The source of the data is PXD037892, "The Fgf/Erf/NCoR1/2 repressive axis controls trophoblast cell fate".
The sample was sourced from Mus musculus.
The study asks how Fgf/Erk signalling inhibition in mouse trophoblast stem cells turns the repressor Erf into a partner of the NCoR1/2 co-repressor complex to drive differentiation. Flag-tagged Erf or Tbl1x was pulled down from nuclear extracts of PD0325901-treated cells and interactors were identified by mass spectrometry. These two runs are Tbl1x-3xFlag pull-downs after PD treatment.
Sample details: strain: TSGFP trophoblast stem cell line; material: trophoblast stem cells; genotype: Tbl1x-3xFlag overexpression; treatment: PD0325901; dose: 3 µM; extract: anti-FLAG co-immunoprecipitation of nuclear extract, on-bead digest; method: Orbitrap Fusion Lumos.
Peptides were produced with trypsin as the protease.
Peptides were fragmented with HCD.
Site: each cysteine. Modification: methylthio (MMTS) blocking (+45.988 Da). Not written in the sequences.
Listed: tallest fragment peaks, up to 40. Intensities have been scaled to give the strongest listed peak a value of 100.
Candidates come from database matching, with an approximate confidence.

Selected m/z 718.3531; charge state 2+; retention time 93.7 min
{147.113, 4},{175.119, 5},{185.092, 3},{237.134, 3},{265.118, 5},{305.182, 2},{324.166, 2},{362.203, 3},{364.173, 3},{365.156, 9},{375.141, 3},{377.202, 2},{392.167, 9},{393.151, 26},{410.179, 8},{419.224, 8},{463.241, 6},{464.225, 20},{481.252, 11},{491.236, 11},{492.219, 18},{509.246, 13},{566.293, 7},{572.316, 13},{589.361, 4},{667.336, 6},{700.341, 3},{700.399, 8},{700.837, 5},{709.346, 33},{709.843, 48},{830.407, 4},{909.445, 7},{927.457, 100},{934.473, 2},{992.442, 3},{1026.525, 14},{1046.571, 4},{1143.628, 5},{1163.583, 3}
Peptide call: QGSHVPYTFGGGTK, almost certain, 99%
PTMs: none | Chemical formula: C64H94N18O20 | Explained intensity: 78% | Bond coverage: 10 of 13 | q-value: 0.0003
Peak labels: y1 147.113 | y3 305.182 | y4 362.203 | y5 419.224 | y6 566.293 | y7 667.336 | y8 830.407 | y9 927.457 | y10 1026.525 | y11 1163.583 | b4 410.179 | b5 509.246 | y9-H2O 909.445 | b4-H2O 392.167 | b4-NH3 393.151 | b5-H2O 491.236 | b5-NH3 492.219 | a5 481.252 | prec-H2O++ 709.346 | prec-NH3++ 709.843 | int(HV) 237.134 | int(YT) 265.118 | int(SHV) 324.166